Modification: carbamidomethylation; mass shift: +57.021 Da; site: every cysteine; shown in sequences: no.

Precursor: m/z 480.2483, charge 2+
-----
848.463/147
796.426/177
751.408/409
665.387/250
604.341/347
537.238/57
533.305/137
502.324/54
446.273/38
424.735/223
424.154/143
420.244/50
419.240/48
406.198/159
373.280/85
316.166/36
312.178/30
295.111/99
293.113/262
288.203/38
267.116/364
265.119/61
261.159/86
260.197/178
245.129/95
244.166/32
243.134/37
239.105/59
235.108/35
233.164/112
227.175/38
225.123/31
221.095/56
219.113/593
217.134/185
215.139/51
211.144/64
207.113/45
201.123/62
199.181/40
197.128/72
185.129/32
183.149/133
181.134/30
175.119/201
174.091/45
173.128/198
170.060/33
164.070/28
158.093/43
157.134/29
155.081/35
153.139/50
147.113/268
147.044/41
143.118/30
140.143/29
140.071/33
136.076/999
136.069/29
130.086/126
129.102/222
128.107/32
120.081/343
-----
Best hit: YMYEILK
Probability: 50%
Other contenders: YMYELLK (50%)
Mass alone cannot separate the I and L versions.
Peaks accounted for (best match):
m/z 147.113: y1
m/z 260.197: y2
m/z 373.280: y3
m/z 502.324: y4
m/z 665.387: y5
m/z 796.426: y6
m/z 295.111: b2
m/z 129.102: y1-H2O
m/z 130.086: y1-NH3
m/z 267.116: a2
m/z 406.198: int(YEI)
m/z 424.154: int(MYE)
m/z 537.238: int(MYEI)
m/z 136.076: Imm-Y

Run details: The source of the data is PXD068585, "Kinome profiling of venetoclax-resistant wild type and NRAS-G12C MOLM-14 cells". The sample analysed here came from Homo sapiens. Experimental condition: strain: MOLM-14; material: cells; genotype: NRAS G12C; extract: multiplexed kinase inhibitor bead enrichment. Cleaved with trypsin. These are HCD spectra acquired on Q Exactive HF.